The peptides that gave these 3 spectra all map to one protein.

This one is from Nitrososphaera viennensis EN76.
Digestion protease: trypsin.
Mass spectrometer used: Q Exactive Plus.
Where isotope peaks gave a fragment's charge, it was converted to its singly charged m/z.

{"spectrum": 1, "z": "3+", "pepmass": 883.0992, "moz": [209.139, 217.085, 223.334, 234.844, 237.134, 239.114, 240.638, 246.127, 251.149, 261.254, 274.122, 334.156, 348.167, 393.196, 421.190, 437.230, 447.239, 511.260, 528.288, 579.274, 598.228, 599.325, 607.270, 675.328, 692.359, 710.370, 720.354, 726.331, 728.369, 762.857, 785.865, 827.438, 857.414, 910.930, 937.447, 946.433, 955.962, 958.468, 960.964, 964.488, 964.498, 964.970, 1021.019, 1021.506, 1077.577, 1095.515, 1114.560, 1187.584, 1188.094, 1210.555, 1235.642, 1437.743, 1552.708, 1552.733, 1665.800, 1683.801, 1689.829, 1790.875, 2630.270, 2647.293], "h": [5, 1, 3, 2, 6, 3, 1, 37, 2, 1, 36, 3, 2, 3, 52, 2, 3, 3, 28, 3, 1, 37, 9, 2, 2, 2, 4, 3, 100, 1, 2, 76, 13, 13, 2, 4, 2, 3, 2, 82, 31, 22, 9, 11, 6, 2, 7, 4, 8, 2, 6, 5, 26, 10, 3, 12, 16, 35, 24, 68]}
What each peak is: 528.288 -> y(4), 599.325 -> y(5), 728.369 -> y(6), 827.438 -> y(7), 964.498 -> y(8), 1077.577 -> y(9), 1235.642 -> y(11), 1437.743 -> y(13), 1689.829 -> y(15), 1790.875 -> y(16), 1021.019 -> y(18)^2, 1187.584 -> y(20)^2, 274.122 -> b(2), 421.190 -> b(3), 607.270 -> b(4), 720.354 -> b(5), 857.414 -> b(6), 958.468 -> b(7), 1095.515 -> b(8), 1210.555 -> b(9), 785.865 -> b(13)^2, 1683.801 -> b(14), 910.930 -> b(15)^2, 511.260 -> y(4)-17, 955.962 -> y(17)-17^2, 726.331 -> b(12)-18^2, 1552.708 -> b(13)-18, 1665.800 -> b(14)-18, 246.127 -> a(2), 393.196 -> a(3), 579.274 -> a(4), 692.359 -> a(5), 2647.293 -> parent, 209.139 -> HV-28 internal, 237.134 -> HV internal, 239.114 -> HT internal, 251.149 -> LH internal, 334.156 -> FW internal, 437.230 -> WLH internal, 447.239 -> LFW internal, 1188.094 -> y(20)^2+i
Assignment: C[Carbamidomethyl]LFWLHTHDTTGTIHVEAPQQR
Conf.: 99%

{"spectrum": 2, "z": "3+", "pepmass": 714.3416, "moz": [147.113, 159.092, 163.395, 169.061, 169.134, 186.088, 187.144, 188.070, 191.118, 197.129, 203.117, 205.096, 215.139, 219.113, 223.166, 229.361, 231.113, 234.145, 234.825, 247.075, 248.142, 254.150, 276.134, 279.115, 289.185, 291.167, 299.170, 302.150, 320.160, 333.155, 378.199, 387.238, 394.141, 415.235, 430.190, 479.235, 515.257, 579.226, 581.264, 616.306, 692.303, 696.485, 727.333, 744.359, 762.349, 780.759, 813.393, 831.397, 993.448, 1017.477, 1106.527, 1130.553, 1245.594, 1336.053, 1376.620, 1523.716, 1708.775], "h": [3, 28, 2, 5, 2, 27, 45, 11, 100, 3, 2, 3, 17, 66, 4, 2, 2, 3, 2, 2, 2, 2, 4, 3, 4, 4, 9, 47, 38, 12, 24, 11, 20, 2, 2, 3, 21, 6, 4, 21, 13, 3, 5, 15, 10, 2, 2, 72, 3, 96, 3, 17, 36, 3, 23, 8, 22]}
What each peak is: 147.113 -> y(1), 234.145 -> y(2), 291.167 -> y(3), 378.199 -> y(4), 515.257 -> y(5), 616.306 -> y(6), 744.359 -> y(7), 831.397 -> y(8), 1017.477 -> y(9), 1130.553 -> y(10), 1245.594 -> y(11), 1376.620 -> y(12), 762.349 -> y(13)^2, 1708.775 -> y(15), 219.113 -> b(2), 320.160 -> b(3), 727.333 -> y(7)-17, 813.393 -> y(8)-18, 302.150 -> b(3)-18, 415.235 -> b(4)-18, 993.448 -> b(9)-18, 1106.527 -> b(10)-18, 191.118 -> a(2), 186.088 -> GQ internal, 187.144 -> TL-28 internal, 197.129 -> TL-18 internal, 215.139 -> TL internal, 247.075 -> MD internal, 276.134 -> QF internal, 279.115 -> FM internal, 299.170 -> LGQ internal, 333.155 -> GQF internal, 394.141 -> FMD internal, 159.092 -> immonium W
Assignment: AFTLGQFMDIWSQTHSGSK
Conf.: 99%

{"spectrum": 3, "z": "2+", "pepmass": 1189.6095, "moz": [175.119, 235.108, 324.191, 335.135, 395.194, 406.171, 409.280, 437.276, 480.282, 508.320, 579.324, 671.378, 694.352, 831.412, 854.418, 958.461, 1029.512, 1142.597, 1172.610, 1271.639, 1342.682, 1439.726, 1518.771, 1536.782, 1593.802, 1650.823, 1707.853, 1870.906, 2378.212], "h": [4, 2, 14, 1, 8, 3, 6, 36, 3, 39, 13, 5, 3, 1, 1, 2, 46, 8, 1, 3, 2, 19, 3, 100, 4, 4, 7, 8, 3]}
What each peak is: 175.119 -> y(1), 579.324 -> y(5), 694.352 -> y(6), 831.412 -> y(7), 1029.512 -> y(9), 1142.597 -> y(10), 1271.639 -> y(11), 1342.682 -> y(12), 1439.726 -> y(13), 1536.782 -> y(14), 1650.823 -> y(15), 1707.853 -> y(16), 1870.906 -> y(17), 324.191 -> b(3), 437.276 -> b(4), 671.378 -> b(6), 1518.771 -> y(14)-18, 409.280 -> a(4), 2378.212 -> parent, 235.108 -> AY internal, 335.135 -> YGN internal, 395.194 -> PPAE internal, 406.171 -> AYGN internal
Assignment: [Gln->pyro-Glu]-QIVLAYGNPPAEIPTHDFGSLR
Conf.: 99%

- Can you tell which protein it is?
  Uncharacterized protein (NVIE_013950, A0A060HK17).

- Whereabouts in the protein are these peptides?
  CLFWLHTHDTTGTIHVEAPQQR (95-116), AFTLGQFMDIWSQTHSGSK (117-135), QIVLAYGNPPAEIPTHDFGSLR (169-190).

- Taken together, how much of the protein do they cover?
  33% (63 of 190 residues).